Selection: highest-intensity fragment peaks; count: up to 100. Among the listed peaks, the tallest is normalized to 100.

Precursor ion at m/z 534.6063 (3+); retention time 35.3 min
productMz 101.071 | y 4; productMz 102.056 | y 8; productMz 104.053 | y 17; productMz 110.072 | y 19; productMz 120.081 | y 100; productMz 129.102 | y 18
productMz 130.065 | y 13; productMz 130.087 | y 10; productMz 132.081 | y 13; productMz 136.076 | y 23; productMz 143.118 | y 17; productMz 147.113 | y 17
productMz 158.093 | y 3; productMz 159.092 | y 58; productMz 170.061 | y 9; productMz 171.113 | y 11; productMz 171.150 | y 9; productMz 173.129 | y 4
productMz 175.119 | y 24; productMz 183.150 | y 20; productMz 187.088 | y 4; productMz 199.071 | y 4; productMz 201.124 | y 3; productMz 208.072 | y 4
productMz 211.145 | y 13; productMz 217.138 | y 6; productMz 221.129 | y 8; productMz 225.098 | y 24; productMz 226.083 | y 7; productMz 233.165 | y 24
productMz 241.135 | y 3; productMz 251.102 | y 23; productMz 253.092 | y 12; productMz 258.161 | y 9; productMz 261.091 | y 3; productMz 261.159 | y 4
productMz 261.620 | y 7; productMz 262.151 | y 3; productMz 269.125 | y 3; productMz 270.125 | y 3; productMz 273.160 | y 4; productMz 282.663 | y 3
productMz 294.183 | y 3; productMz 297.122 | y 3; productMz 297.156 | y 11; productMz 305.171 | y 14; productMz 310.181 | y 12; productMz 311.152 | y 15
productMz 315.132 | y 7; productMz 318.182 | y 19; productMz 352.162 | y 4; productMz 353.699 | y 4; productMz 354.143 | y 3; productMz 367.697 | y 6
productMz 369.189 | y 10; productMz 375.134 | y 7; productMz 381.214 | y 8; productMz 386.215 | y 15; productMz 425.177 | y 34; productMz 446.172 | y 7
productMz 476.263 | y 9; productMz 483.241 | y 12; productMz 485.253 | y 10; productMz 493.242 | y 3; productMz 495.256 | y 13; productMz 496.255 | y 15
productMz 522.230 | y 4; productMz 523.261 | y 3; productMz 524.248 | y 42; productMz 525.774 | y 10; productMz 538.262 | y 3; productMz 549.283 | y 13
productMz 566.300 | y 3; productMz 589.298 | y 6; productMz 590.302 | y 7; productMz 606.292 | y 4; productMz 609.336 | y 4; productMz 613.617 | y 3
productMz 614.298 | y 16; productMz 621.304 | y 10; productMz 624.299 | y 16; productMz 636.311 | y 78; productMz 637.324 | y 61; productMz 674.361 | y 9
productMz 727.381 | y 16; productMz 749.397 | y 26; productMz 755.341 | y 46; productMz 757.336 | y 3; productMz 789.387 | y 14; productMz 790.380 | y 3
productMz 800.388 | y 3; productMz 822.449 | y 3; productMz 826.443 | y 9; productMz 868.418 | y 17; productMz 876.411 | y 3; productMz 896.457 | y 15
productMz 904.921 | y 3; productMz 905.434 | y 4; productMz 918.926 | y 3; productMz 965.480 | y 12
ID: ATHDVLPLMENAYK
P(correct): 0.99
Other possibilities: none close
PTMs: none; Molecular formula: C71H112N18O22S; Mass error: +3.2 ppm; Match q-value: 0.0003; Stretches of unproven order: A1-D4
Explained peaks: 102.056 -> Imm-E | 104.053 -> Imm-M | 110.072 -> Imm-H | 129.102 -> y1-H2O | 130.087 -> y1-NH3 | 136.076 -> Imm-Y | 147.113 -> y1 | 297.122 -> internal ENA-H2O | 310.181 -> y2 | 315.132 -> internal ENA | 352.162 -> internal HDV | 354.143 -> internal THD | 367.697 -> b7++ | 375.134 -> internal MEN | 381.214 -> y3 | 425.177 -> b4 | 446.172 -> internal MENA | 483.241 -> y8++ | 495.256 -> y4 | 496.255 -> a5 | 524.248 -> b5 | 606.292 -> y5-H2O | 609.336 -> a6 | 624.299 -> y5 | 637.324 -> b6 | 755.341 -> y6 | 868.418 -> y7 | 965.480 -> y8

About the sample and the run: Enzyme: trypsin. Which instrument? Q Exactive.